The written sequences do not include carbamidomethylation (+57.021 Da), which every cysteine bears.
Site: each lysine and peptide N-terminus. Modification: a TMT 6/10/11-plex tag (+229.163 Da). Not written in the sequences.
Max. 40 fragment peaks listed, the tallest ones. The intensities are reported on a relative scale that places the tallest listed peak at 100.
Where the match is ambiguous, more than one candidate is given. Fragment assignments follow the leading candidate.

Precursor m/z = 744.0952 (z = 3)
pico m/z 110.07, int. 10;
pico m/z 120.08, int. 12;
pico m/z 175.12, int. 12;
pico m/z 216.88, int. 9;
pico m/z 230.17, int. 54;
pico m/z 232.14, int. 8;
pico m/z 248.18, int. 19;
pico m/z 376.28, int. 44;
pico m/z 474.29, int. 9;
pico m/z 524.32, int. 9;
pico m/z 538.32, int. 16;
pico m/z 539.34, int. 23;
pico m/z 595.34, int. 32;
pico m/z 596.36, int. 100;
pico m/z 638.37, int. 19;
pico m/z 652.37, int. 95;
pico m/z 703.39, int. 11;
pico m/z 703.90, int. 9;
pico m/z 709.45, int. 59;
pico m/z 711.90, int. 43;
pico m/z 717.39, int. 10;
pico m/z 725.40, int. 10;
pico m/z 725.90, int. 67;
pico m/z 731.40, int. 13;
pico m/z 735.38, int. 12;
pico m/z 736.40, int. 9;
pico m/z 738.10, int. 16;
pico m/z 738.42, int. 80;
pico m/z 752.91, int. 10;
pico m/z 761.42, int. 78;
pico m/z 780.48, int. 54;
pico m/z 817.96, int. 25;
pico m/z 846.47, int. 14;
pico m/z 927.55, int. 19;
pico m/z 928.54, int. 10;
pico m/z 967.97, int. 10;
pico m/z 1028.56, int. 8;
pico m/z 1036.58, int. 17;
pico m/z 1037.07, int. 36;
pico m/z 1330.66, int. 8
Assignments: 596.36 [y3], 652.37 [b7(2+)], 738.42 [precursor-17(3+)], 761.42 [b9(2+)], 725.90 [b8(2+)], 709.45 [y4], 230.17 [whole tag], 780.48 [y5], 376.28 [y1], 595.34 [b6(2+)], 817.96 [b10(2+)], 539.34 [y2], 927.55 [y6], 538.32 [b5(2+)], 738.10 [precursor-18(3+)], 846.47 [b11(2+)], 120.08 [Imm-F], 752.91 [b9-17(2+)], 717.39 [b8-17(2+)], 474.29 [b4(2+)]
Peptide candidates:
* SKLCQNNFALGYK, probability 99%
Chemical formula: C92[13C]12H167N22[15N]3O26S
Share of listed intensity explained: 74%
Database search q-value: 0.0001
Source protein: Non-selective voltage-gated ion channel VDAC3 (Vdac3, Q9R1Z0)
Residues: 162-174
Protein's organism: Rattus norvegicus
Neutral mass: 2229.264 Da
Stretches of unproven order: S1-C4

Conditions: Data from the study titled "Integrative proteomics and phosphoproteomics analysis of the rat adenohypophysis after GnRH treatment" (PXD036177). Sample from Rattus norvegicus. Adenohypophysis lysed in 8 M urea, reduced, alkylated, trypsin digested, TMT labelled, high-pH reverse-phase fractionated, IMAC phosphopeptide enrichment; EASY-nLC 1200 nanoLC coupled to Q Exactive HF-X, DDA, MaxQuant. Sample details: material: adenohypophysis; multiplexed conditions: negative control and GnRH (gonadorelin) treated. Proteolytic enzyme: trypsin. Peptides were fragmented with HCD.